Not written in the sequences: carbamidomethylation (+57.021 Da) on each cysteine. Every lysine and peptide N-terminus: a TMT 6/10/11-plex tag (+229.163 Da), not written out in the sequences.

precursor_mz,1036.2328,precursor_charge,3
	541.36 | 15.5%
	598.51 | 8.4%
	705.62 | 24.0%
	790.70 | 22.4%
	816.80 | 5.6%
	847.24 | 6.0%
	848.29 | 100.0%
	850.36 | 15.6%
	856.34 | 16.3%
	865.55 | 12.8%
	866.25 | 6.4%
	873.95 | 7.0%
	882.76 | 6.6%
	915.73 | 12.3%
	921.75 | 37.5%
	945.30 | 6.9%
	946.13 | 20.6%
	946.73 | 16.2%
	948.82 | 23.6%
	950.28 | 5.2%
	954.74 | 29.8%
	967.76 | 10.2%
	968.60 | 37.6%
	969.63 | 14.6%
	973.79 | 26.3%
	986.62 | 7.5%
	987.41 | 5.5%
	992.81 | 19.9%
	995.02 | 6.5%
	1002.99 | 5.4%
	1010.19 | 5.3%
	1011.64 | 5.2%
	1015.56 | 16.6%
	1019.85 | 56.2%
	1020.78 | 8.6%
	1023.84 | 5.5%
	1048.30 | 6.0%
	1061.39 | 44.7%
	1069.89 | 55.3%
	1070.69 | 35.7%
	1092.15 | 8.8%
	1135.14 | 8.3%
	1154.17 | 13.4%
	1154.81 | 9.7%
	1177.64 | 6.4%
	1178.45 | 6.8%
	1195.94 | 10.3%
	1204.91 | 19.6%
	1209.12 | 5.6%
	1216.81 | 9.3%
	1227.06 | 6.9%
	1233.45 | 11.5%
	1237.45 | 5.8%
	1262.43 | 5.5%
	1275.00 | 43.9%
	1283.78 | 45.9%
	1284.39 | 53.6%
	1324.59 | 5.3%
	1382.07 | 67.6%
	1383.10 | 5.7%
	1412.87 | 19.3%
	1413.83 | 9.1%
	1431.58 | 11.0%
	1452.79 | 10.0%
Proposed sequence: RPIHLSFDVDGLDPVFTPATGTPVVGGL, 0.90
Calculated monoisotopic mass: 3105.6702 Da
Mass error: +2.1 ppm
Cleavages seen: 14 of 27
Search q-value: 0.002
Species: Rattus norvegicus
Neutral mass: 3105.677 Da
Cleavage: one end was not made by the enzyme
Ions assigned: {"y6": 541.36, "y11": 968.60, "y13 +FT": 1216.81, "y15 +PV": 1412.87, "b8^2": 598.51, "b12^2": 790.70, "b13^2 +D": 848.29, "b15^2 +PV": 946.13, "b16^2 +F": 1019.85, "b19^2 +TPA": 1154.17, "b20^2 +T": 1204.91, "b21^2 +G": 1233.45, "b22^2 +T": 1283.78, "b22^3": 856.34, "b24^2 +PV": 1382.07, "b24^3": 921.75, "b25^2 +V": 1431.58, "b25^3": 954.74, "b26^3 +G": 973.79, "b27^3 +G": 992.81, "b8-H2O": 1177.64, "b17-H2O^2": 1061.39, "b22-H2O^2": 1275.00, "b10^2 or a4": 705.62, "b6-H2O or b24-H2O^3": 915.73, "y12 or b17^2": 1069.89, "b20-H2O^2 or b8": 1195.94, "y11+i": 969.63, "y15+i": 1413.83}

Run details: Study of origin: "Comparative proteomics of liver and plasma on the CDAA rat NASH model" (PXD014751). The analysed material came from Rattus norvegicus. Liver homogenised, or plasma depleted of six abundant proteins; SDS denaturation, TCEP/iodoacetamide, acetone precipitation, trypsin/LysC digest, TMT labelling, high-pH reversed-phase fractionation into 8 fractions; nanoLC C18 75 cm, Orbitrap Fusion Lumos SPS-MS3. The sample: strain: Han Wistar (RjHan:WI); time: 12 weeks on diet; diet: CDAA and CSAA animals mixed in one TMT plex. Cleavage enzyme: trypsin. The measurements used Orbitrap Fusion Lumos as the mass spectrometer and CID for fragmentation. Fragment m/z values are accurate only to about 0.5.